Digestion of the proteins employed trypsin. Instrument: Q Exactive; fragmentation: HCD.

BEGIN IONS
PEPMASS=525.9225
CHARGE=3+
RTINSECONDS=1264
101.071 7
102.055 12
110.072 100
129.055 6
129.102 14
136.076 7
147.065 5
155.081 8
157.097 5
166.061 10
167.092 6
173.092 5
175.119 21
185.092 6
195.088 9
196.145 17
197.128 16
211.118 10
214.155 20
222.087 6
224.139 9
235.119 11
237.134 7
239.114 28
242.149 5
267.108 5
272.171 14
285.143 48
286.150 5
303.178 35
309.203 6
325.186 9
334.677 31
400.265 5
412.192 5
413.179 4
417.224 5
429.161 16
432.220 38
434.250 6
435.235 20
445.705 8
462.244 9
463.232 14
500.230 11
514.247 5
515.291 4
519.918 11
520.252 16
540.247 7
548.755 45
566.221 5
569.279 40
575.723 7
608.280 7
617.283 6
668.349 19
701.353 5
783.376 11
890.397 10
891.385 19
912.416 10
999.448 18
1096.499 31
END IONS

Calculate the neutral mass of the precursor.
Subtract 1.00728 from the m/z and multiply the result by 3: 1574.746 Da.

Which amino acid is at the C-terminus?
It is arginine (R).

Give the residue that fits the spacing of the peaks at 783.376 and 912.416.
Difference 129.040, in line with glutamate (E) (residue mass 129.043).

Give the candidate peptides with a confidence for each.
QLTHPSEDVHEQR, confident, 99%

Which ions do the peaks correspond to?
y1 at 175.119; y2 at 303.178; y3 at 432.220; y4 at 569.279; y4^2+ at 285.143; y5 at 668.349; y5^2+ at 334.677; y6 at 783.376; y7 at 912.416; y8 at 999.448; y8^2+ at 500.230; y9 at 1096.499; y9^2+ at 548.755; y10^2+ at 617.283; b2 at 242.149; y2-17 at 286.150; y10-18^2+ at 608.280; b2-18 at 224.139; b3-18 at 325.186; b4-18 at 462.244; b4-17 at 463.232; b8-18 at 890.397; b8-17 at 891.385; b8-18^2+ at 445.705; a1 at 101.071; a2 at 214.155; parent-18^3+ at 519.918; internal-PS-28 at 157.097; internal-PS at 185.092; internal-TH-28 at 211.118; internal-HP at 235.119; internal-VH at 237.134; internal-TH at 239.114; internal-HE at 267.108; internal-PSED at 429.161; imm E at 102.055; imm H at 110.072; parent-18^3+ isotope at 520.252